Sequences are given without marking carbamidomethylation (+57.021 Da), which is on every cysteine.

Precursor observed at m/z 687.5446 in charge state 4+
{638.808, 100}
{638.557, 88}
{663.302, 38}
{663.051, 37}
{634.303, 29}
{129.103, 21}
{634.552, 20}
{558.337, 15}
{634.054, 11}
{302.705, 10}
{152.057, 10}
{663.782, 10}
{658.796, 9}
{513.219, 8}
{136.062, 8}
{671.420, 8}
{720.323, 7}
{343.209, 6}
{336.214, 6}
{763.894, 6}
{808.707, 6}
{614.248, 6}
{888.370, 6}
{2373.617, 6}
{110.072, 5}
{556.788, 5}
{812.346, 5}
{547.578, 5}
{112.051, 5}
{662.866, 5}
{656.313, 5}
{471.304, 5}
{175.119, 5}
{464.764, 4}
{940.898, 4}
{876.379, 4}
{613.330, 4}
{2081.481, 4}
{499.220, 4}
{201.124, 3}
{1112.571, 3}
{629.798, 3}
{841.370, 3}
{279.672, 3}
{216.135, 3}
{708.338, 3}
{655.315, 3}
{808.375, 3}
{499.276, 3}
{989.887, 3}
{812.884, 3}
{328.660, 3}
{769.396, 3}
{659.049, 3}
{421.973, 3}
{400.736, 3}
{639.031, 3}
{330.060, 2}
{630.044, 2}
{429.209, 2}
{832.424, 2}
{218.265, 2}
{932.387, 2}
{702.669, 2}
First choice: KANDESNEHSDVIDS(ph)QELSKVS(ph)R (prob. 98%)
PTMs: phosphorylation on S15 and phosphorylation on S22; Calculated mass: 2746.1484 Da; Precursor mass error: +0.3 ppm; Explained intensity: 33%; Bond coverage: 9 of 22; From protein: Osteopontin (SPP1, P10451); Organism: Homo sapiens; Measured neutral mass: 2746.149 Da
Marked peaks: {"175.119": "y1", "656.313": "y5", "328.660": "y5 2+", "769.396": "y6", "429.209": "b4", "888.370": "b8", "513.219": "b9 2+", "614.248": "b11 2+", "663.782": "b12 2+", "720.323": "b13 2+", "989.887": "b17 2+", "343.209": "y3-H3PO4", "471.304": "y4-H3PO4", "558.337": "y5-H3PO4", "279.672": "y5-H3PO4 2+", "671.420": "y6-H3PO4", "336.214": "y6-H3PO4 2+", "400.736": "y7-H3PO4 2+", "464.764": "y8-H3PO4 2+", "812.884": "y14-H3PO4 2+", "812.346": "b15-H3PO4 2+", "876.379": "b16-H3PO4 2+", "940.898": "b17-H3PO4 2+", "663.051": "prec-H3PO4 4+", "110.072": "imm. H", "663.302": "prec-H3PO4 4+ M+1"}

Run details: Sample source (organism): Homo sapiens. Sample conditions: material: brain tissue, hippocampal formation; clinical group: Alzheimer's disease (Braak stage III-IV); extract: Fe(III)-IMAC phosphopeptide enrichment. Proteins were subjected to digestion with trypsin. Tandem mass spectra were obtained on Q Exactive HF by means of HCD fragmentation.